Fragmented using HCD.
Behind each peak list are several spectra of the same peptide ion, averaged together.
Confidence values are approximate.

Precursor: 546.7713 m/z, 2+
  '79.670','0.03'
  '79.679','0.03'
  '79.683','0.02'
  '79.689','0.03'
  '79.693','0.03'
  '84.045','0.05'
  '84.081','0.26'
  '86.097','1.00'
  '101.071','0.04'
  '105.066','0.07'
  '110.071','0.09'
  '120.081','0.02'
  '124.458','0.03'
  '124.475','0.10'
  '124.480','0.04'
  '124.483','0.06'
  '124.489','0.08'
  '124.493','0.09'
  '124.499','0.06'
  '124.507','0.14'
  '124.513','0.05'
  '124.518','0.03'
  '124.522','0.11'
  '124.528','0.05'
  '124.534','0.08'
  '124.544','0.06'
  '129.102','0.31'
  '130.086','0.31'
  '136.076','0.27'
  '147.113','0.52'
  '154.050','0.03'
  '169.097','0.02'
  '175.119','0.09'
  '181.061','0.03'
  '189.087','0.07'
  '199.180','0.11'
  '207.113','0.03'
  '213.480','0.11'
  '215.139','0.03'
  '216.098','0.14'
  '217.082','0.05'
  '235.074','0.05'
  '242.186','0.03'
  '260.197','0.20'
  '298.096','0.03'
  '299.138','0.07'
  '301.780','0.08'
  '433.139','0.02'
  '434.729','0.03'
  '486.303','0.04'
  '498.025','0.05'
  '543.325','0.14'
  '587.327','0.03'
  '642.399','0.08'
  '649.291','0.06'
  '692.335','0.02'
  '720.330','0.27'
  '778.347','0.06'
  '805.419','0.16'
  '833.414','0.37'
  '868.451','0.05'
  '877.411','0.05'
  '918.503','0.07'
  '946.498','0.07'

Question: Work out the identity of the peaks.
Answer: 84.045: immonium E-H2O, 86.097: immonium L/I, 175.119: y1, 189.087: a2, 217.082: b2, 433.139: b4-H2O, 486.303: y4, 543.325: y5, 642.399: y6

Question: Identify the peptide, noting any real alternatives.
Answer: SESM(ox)VGPLTR, probability 0.99

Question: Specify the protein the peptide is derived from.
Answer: Uncharacterized HTH-type transcriptional regulator YciT (yciT, P76034), residues 143 to 152.

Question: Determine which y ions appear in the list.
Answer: y1, y4, y5 and y6.